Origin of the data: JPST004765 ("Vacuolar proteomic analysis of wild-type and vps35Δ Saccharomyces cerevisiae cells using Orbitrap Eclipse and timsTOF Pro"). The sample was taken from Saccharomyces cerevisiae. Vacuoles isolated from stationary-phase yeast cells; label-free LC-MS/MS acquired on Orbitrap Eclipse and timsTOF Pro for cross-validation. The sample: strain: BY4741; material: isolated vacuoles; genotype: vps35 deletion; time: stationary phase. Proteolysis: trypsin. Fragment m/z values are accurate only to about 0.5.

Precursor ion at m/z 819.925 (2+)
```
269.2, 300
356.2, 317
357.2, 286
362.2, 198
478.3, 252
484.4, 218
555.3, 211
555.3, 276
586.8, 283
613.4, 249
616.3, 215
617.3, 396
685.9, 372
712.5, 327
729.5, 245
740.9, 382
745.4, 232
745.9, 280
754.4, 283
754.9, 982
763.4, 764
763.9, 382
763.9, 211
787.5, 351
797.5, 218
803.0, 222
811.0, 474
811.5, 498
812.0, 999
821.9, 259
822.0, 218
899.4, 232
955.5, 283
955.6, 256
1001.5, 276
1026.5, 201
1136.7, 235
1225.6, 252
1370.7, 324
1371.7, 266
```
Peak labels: y2 269.2, y3 356.2, b8++ 478.3, b4 484.4, y5 555.3, b5 613.4, b6 712.5, b13++ 754.4, prec-H2O++ 811.0, b8 955.5, y9 1026.5, b12 1370.7, b12 13C 1371.7
Likeliest peptide: RLLTEVNEEQASHL, firm
Mods: none
Chemical formula: C69H115N21O25
Matched intensity: 29%
Protein match: Protein SSO1 (SSO1, P32867)
Taxon: Saccharomyces cerevisiae
Measured neutral mass: 1637.835 Da
Peptide ends: one end was not made by the enzyme